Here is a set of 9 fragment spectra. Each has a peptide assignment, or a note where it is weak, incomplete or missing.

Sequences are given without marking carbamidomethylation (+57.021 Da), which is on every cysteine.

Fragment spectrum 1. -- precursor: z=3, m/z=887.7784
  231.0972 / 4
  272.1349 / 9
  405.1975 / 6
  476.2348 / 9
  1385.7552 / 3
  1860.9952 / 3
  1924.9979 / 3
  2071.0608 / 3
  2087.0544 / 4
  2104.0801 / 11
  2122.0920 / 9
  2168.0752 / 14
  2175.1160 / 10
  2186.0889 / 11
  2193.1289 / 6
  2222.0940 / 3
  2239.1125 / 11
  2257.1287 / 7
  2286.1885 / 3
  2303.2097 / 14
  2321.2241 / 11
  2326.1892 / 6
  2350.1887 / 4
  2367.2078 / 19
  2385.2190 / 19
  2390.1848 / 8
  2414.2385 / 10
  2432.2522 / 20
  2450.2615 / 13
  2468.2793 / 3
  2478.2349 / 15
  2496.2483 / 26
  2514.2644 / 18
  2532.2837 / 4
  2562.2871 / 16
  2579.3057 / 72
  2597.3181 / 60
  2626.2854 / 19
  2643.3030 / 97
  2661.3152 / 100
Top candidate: RDRRIYANM[Oxidation]FKKFAEQDAKEE
Estimated probability: 0.90
Other possibilities: none close
Monoisotopic mass: 2660.3129 Da | Error: +0.2 ppm | Intensity explained: 45% | Species: Homo sapiens
Interpreted peaks:
b2	272.1349
y3	405.1975
y4	476.2348
b15-H2O	1924.9979
b16	2071.0608
b17-CH4SO	2122.0920
b17-H2O	2168.0752
b17	2186.0889
b18-CH4SO	2193.1289
b18-H2O	2239.1125
b18	2257.1287
b19-CH4SO	2321.2241
y19-CH4SO	2326.1892
b19-H2O	2367.2078
b19	2385.2190
y19	2390.1848
b20-CH4SO	2450.2615
b20-H2O	2496.2483
b20	2514.2644
p	2661.3152

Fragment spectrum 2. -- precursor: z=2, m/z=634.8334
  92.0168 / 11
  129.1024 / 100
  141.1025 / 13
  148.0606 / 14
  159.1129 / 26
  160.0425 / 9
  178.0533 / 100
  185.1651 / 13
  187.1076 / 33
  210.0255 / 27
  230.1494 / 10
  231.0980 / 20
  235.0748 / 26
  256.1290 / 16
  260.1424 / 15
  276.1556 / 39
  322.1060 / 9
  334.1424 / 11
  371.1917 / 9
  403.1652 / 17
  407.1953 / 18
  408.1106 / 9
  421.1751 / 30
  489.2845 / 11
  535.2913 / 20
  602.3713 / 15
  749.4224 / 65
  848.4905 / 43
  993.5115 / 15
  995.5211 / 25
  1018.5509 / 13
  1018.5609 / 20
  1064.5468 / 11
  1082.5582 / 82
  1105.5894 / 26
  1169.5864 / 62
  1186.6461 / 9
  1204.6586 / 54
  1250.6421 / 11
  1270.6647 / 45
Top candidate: VSSM[Oxidation]VLTKMKE
Estimated probability: 0.99
Other possibilities: none close
Monoisotopic mass: 1267.6516 Da | Error: +0.5 ppm | Intensity explained: 59% | Species: Homo sapiens
Interpreted peaks:
y1	148.0606
a2	159.1129
b2	187.1076
TK internal	230.1494
SM[Oxidation] internal	235.0748
b3-H2O	256.1290
KM internal	260.1424
y2	276.1556
SSM[Oxidation] internal	322.1060
SM[Oxidation]V internal	334.1424
b4-H2O	403.1652
y3	407.1953
b4	421.1751
TKMK internal	489.2845
y4	535.2913
y6	749.4224
y7	848.4905
b9	993.5115
y8	995.5211
y9-CH4SO	1018.5609
y9-H2O	1064.5468
y9	1082.5582
y10-CH4SO	1105.5894
y10	1169.5864

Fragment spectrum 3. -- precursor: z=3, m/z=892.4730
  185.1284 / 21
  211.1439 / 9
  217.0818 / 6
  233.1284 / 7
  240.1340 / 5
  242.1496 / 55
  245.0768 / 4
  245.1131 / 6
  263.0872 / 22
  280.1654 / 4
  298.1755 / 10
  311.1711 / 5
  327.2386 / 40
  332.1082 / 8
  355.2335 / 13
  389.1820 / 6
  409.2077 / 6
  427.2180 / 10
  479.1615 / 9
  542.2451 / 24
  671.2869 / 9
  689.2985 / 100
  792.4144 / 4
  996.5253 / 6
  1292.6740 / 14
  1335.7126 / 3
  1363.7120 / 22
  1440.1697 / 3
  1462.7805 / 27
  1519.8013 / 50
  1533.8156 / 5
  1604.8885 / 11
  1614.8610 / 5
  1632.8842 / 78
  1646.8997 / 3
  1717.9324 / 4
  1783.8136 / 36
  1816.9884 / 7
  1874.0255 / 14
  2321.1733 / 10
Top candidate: ALGIPAAASFKHVSPAGAAVGIPLSEDE
Estimated probability: 0.90
Other possibilities: none close
Monoisotopic mass: 2674.3966 Da | Error: +0.2 ppm | Intensity explained: 54% | Species: Homo sapiens
Interpreted peaks:
b2	185.1284
PAA internal	240.1340
b3	242.1496
y2-H2O	245.0768
y2	263.0872
PLS-H2O internal	280.1654
PLS internal	298.1755
PAAA internal	311.1711
a4	327.2386
SED internal	332.1082
b4	355.2335
PLSE internal	427.2180
y4	479.1615
PLSED internal	542.2451
y6-H2O	671.2869
y6	689.2985
b18	1646.8997
b19	1717.9324
b21	1874.0255
y24	2321.1733

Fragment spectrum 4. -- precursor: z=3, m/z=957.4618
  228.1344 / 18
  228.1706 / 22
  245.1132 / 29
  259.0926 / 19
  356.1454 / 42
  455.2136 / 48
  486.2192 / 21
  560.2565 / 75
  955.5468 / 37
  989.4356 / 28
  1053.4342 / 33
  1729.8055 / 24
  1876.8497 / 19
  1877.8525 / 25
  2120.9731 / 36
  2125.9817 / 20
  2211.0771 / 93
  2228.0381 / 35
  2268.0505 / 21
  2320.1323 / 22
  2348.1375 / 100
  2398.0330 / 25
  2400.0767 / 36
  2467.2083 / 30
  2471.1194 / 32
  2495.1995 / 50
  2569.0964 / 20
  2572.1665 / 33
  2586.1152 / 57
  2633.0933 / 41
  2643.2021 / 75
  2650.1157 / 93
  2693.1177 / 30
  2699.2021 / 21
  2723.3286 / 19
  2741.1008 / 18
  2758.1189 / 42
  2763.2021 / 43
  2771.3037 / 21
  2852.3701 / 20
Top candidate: VKATAGDTHLGGEDFDNRLVNHFVEE
Estimated probability: 0.90
Other possibilities: none close
Monoisotopic mass: 2869.3631 Da | Error: +0.2 ppm | Intensity explained: 44% | Species: Homo sapiens
Interpreted peaks:
LGG internal	228.1344
b2	228.1706
y2-H2O	259.0926
y16	1876.8497
y16 M+1	1877.8525
b21	2211.0771
y19	2228.0381
a22	2320.1323
b22	2348.1375
y21	2400.0767
a23	2467.2083
y22	2471.1194
b23	2495.1995
y23	2572.1665
y24	2643.2021
b25	2723.3286
y25	2771.3037

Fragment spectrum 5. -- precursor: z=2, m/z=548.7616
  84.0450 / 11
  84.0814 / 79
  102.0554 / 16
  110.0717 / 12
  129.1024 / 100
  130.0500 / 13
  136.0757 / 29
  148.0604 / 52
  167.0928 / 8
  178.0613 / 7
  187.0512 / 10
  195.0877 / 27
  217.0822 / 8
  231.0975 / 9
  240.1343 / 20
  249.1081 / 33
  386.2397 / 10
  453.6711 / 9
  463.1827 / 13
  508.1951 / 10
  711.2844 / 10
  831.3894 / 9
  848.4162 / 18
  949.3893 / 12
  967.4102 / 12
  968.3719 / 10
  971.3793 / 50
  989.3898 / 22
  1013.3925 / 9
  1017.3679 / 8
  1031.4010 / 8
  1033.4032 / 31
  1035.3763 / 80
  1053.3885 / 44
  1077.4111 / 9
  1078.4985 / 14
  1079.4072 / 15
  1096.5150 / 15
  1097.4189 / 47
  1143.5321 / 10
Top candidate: KEKPSYDTE
Estimated probability: 0.90
Other possibilities: none close
Monoisotopic mass: 1095.5084 Da | Error: +0.2 ppm | Intensity explained: 37% | Species: Homo sapiens
Interpreted peaks:
E-H2O immonium	84.0450
K-NH3 immonium	84.0814
E immonium	102.0554
y1-H2O	130.0500
Y immonium	136.0757
y1	148.0604
y2-H2O	231.0975
b2-H2O	240.1343
y2	249.1081
b3	386.2397
PSYD internal	463.1827
y6	711.2844
b7-NH3	831.3894
b7	848.4162
p	1096.5150

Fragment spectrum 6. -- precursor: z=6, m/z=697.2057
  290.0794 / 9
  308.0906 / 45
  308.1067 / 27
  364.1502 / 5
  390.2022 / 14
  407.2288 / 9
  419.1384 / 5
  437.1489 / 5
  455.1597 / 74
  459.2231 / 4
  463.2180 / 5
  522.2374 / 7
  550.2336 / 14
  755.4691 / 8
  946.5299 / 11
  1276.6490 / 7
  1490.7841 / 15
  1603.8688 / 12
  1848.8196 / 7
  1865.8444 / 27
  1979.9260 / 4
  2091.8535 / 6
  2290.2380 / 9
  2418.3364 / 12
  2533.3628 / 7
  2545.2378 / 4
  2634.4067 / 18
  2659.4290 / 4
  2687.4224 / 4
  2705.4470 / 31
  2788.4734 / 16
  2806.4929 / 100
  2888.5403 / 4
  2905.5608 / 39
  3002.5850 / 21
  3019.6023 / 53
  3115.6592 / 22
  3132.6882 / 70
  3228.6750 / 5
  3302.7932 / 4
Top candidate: VTFDIDANGILNVTATDKSTGKANKITITNDKGRLSKEE
Estimated probability: 0.90
Other possibilities: none close
Monoisotopic mass: 4177.1866 Da | Error: +0.9 ppm | Intensity explained: 63% | Species: Homo sapiens
Interpreted peaks:
TFD internal	364.1502
TNDK internal	459.2231
b4	463.2180
y8	946.5299
y11	1276.6490
y13	1490.7841
y14	1603.8688
y21	2290.2380
y22	2418.3364
y23	2533.3628
y24	2634.4067
y25-H2O	2687.4224
y25	2705.4470
y26-H2O	2788.4734
y26	2806.4929
y27-NH3	2888.5403
y27	2905.5608
y28-NH3	3002.5850
y28	3019.6023
y29-NH3	3115.6592
y29	3132.6882
y31	3302.7932

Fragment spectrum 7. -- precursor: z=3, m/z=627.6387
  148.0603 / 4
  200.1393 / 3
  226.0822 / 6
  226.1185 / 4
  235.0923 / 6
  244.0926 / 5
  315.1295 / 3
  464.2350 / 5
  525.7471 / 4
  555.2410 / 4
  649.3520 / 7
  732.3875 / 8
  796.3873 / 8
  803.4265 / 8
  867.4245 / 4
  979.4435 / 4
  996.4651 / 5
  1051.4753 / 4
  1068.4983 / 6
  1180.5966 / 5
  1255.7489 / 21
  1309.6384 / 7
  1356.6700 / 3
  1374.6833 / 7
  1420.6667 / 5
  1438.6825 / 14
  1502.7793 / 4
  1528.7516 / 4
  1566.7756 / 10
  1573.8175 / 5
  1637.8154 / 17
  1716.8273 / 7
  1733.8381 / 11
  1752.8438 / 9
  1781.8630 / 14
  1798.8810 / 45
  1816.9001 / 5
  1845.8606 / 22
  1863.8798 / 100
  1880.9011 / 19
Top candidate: QDAKEEANKAM[Oxidation]GKKTSE
Estimated probability: 0.99
Other possibilities: none close
Monoisotopic mass: 1879.8946 Da | Error: -0.2 ppm | Intensity explained: 47% | Species: Homo sapiens
Interpreted peaks:
y1	148.0603
b2-H2O	226.0822
y2	235.0923
b2	244.0926
b3	315.1295
y4	464.2350
b5-NH3	555.2410
y6	649.3520
y7-CH4SO	732.3875
y7	796.3873
y8-CH4SO	803.4265
y8	867.4245
b9-H2O	996.4651
b10-NH3	1068.4983
y11	1180.5966
y12	1309.6384
y13-CH4SO	1374.6833
y13-H2O	1420.6667
y13	1438.6825
y14-CH4SO	1502.7793
b14-NH3	1528.7516
y14	1566.7756
y15-CH4SO	1573.8175
y15	1637.8154
b16-NH3	1716.8273
b16	1733.8381
y16	1752.8438
p	1880.9011

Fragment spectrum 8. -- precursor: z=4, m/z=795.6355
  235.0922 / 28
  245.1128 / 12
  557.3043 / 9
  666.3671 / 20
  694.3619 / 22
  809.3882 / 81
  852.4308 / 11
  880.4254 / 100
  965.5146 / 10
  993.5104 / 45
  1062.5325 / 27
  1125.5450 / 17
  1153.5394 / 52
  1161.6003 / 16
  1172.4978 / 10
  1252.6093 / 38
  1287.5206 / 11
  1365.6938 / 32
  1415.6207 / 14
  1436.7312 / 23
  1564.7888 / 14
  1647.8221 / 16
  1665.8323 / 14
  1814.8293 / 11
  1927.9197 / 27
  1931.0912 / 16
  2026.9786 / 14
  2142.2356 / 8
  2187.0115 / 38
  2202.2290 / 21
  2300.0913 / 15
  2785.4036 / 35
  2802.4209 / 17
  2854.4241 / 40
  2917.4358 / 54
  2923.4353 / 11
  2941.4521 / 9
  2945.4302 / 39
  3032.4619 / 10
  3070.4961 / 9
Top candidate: AERSLHDALCVLAQTVKDSRTVYGGGCSE
Estimated probability: 0.99
Other possibilities: none close
Monoisotopic mass: 3178.5135 Da | Error: -0.2 ppm | Intensity explained: 81% | Species: Homo sapiens
Interpreted peaks:
y2	235.0922
b5	557.3043
a6	666.3671
b6	694.3619
b7	809.3882
a8	852.4308
b8	880.4254
a9	965.5146
b9	993.5104
a10	1125.5450
b10	1153.5394
y11	1172.4978
b11	1252.6093
y12	1287.5206
b12	1365.6938
y13	1415.6207
b13	1436.7312
b14	1564.7888
b15-H2O	1647.8221
b15	1665.8323
y17	1814.8293
y18	1927.9197
y19	2026.9786
y20	2187.0115
y21	2300.0913
b26	2785.4036
a27	2917.4358
b27	2945.4302
b28	3032.4619

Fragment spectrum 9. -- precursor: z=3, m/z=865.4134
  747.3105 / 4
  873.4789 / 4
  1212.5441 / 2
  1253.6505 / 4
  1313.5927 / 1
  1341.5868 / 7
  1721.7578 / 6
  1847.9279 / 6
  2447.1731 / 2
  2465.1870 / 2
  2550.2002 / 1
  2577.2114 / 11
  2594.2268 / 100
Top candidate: RTECAEPPRDEPPADGALKRAEE
Estimated probability: 0.60
Other possibilities: none close
Interpreted peaks:
b6	747.3105
y8	873.4789
b10	1212.5441
y12	1253.6505
a11	1313.5927
b11	1341.5868
b15	1721.7578
y17	1847.9279
b22	2447.1731
p	2594.2268

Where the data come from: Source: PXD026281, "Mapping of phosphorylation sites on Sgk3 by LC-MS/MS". This one is from Homo sapiens. The study maps phosphorylation sites on recombinant human Sgk3 kinase purified from two expression hosts, insect Sf9 cells and human HEK 293T cells, to check stimulation loop, turn motif and hydrophobic motif phosphorylation. Each purified protein was digested with GluC and analysed by LC-MS/MS. Affinity- and ion-exchange-purified Sgk3 was reduced, alkylated with iodoacetamide, digested with GluC in urea/ammonium bicarbonate, and desalted on C18 stagetips. Nano-LC on a C18 column with a 60 min gradient, then data-dependent HCD on a Q Exactive HF or HF-X. The sample was digested using Glu-C. Peaks come from MaxQuant's processed lists, in which most multiply charged fragments are given as 1+.